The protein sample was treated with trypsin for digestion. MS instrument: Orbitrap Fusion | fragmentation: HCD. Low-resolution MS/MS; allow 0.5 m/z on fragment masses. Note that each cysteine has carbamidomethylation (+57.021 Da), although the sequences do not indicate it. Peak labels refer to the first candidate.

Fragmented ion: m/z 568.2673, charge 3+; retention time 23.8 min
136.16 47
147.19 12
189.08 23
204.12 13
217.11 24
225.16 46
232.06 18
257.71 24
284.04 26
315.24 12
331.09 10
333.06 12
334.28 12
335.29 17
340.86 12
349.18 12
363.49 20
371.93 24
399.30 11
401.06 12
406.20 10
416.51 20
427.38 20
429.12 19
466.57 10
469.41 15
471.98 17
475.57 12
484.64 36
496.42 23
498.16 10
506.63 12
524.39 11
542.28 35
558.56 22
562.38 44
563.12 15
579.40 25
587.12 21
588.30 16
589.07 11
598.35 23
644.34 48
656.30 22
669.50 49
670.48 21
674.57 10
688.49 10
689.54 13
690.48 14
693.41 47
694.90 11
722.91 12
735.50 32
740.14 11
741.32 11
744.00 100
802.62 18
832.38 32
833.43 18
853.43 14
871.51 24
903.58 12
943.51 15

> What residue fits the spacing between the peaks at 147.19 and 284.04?
The residue matching the gap of 136.85 is histidine (H), residue mass 137.06.

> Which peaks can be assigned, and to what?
{"147.19": "y1", "284.04": "y2", "598.35": "y5", "669.50": "y6", "832.38": "y7", "740.14": "y13(2+)", "225.16": "b2", "429.12": "b4", "542.28": "b5", "656.30": "b6", "871.51": "b8", "524.39": "y9(2+) or b5-18", "562.38": "precursor-18(3+)", "136.16": "Y immonium", "670.48": "y6 13C", "833.43": "y7 13C"}

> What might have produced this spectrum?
{"SHGFLNSQYANEAHK": "very high"}

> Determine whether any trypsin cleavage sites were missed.
No, none.

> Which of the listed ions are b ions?
b2, b4, b5, b6 and b8.